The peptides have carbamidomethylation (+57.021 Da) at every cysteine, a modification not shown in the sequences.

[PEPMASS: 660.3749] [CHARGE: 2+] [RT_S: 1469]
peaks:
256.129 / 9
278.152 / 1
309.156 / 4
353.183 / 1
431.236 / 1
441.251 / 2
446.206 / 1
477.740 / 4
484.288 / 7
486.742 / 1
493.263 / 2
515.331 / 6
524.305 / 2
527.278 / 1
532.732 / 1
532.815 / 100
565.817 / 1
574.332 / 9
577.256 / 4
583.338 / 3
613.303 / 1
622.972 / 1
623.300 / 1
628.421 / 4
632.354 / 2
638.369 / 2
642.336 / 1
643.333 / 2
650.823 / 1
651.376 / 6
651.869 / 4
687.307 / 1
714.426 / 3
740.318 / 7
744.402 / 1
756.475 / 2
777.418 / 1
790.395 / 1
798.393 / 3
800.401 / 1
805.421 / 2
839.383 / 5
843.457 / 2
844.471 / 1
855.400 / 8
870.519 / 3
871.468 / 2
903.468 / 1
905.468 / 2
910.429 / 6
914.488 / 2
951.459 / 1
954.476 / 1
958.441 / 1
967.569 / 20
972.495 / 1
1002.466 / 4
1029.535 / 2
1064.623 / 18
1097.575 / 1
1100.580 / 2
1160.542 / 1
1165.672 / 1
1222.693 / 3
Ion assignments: y5 = 515.33; y6 +L = 628.42; y7 +Q = 756.48; y8 +N = 870.52; y9 +P = 967.57; y9(2+) = 484.29; y10 +P = 1064.62; y10(2+) = 532.82; y11 +T = 1165.67; y11(2+) = 583.34; y12 +G = 1222.69; b3 +PGT = 256.13; b4 +P = 353.18; b8 = 805.42; y10-NH3(2+) = 524.31; y11-H2O(2+) = 574.33; precursor-H2O(2+) = 651.38; precursor-NH3(2+) = 651.87; PPN internal = 309.16
Sequences that fit:
* PGTPPNQLGGLIR (prob. 99%)
PTMs: none | Formula: C58H98N18O17 | Calculated monoisotopic mass: 1318.7357 Da | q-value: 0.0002 | From protein: GTPase Era (era, Q1D5X6) | Location: 234-246 | Protein's organism: Myxococcus xanthus | Measured neutral mass: 1318.735 Da | Order not fixed by the main ion series: G9-R13

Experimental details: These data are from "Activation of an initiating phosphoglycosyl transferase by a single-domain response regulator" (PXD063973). The material is from Myxococcus xanthus DK 1622. Experimental condition: strain: DK1622 background; material: cells. Proteolysis: trypsin. The mass spectrometer used was Orbitrap Exploris 480, with HCD as the fragmentation method.